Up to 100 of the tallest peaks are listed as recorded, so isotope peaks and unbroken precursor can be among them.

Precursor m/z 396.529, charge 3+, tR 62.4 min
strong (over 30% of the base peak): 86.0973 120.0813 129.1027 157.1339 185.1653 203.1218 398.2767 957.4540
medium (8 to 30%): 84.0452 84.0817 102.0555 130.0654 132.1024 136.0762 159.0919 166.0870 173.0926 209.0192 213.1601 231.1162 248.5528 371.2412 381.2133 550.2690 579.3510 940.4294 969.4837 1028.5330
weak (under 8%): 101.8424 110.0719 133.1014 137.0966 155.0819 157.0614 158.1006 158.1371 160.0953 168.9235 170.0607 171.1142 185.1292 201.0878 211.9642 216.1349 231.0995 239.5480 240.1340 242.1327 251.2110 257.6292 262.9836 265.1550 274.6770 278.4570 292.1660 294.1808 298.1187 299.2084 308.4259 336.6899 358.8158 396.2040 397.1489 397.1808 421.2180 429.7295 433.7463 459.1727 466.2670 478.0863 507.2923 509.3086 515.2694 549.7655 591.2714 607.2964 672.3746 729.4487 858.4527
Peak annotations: {"84.0452": "immonium E-H2O", "84.0817": "immonium K-NH3", "102.0555": "immonium E", "120.0813": "immonium F", "136.0762": "immonium Y", "159.0919": "immonium W", "160.0953": "immonium W isotope", "166.0870": "y1", "173.0926": "a2", "201.0878": "b2", "294.1808": "y2", "336.6899": "y5^2+", "381.2133": "y3", "421.2180": "y6-NH3^2+", "429.7295": "y6^2+", "507.2923": "int(YKSK)", "509.3086": "y4", "549.7655": "y8-H2O^2+", "672.3746": "y5", "858.4527": "y6", "969.4837": "y7-H2O"}
Putative IDs:
- AEEWYKSKF [near certain, 99%]
Calculated mass: 1186.5659 Da; Share of listed intensity explained: 30%; Cleavages seen: 7 of 8; Order taken from the database: A1-E2

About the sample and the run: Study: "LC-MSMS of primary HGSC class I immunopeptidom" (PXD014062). This one is from Homo sapiens. Recorded for this sample: material: ovarian tumor tissue; clinical group: high-grade serous ovarian carcinoma; extract: MHC class I immunoprecipitated peptides (W6/32). Data were acquired on peptides that had not been treated with a protease. Recorded on Q Exactive HF.